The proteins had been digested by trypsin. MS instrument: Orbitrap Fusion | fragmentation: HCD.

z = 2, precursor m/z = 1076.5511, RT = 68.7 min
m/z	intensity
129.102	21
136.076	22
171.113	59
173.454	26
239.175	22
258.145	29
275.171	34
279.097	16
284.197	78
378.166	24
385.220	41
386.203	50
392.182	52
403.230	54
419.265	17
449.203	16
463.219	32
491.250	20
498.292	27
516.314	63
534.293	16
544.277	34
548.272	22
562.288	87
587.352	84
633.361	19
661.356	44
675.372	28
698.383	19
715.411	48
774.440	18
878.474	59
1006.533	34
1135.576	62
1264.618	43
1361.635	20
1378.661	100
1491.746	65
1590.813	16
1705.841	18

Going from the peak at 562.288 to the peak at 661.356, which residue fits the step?
Here the gap is 99.068, a match for valine (V) with its residue mass of 99.068.

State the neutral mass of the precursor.
Multiplying (m/z − 1.00728) by 2 gives a neutral mass of 2151.088 Da.

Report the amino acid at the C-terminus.
Lysine, K.

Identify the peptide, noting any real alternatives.
1) VALYDVLNEEQYQALQQK | 99%

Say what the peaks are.
129.102	y1-18
136.076	imm Y
171.113	b2
258.145	y2-17
275.171	y2
279.097	YD internal
284.197	b3
378.166	YDV internal
385.220	y3-18
386.203	y3-17
392.182	LYD internal
403.230	y3
463.219	ALYD internal
491.250	LYDV internal
516.314	y4
534.293	a5
544.277	b5-18
562.288	b5
587.352	y5
633.361	a6
661.356	b6
698.383	y6-17
715.411	y6
774.440	b7
878.474	y7
1006.533	y8
1135.576	y9
1264.618	y10
1361.635	y11-17
1378.661	y11
1491.746	y12
1590.813	y13
1705.841	y14

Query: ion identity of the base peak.
The peak at m/z 1378.661 is the ion y11, which here means the last 11 residues (NEEQYQALQQK), charge 1+.

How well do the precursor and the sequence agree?
Against the calculated m/z of 1076.5497, the error is +1.3 ppm.